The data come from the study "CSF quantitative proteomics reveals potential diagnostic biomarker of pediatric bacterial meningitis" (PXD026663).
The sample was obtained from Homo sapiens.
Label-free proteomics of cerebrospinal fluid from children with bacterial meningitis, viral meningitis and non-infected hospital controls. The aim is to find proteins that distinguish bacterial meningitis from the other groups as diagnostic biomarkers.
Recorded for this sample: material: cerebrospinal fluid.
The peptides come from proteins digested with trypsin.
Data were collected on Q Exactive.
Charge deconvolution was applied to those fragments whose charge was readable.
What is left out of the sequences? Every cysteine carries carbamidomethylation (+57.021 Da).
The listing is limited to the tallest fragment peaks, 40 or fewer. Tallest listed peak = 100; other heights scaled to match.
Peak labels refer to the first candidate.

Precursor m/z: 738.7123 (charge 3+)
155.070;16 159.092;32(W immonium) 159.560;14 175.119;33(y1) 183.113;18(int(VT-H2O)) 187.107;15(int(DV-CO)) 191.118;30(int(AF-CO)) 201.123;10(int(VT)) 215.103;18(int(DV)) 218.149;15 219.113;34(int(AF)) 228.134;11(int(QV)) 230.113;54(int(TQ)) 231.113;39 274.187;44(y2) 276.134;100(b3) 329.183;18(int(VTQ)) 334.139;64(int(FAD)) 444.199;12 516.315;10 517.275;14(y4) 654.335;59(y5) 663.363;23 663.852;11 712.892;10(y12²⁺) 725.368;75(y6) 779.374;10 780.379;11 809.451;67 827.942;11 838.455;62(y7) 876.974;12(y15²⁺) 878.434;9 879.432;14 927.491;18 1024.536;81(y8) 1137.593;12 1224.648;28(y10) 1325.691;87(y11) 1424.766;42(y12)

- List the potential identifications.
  {"GAFADVTQVTSLWLAHNEVR": "very strong"}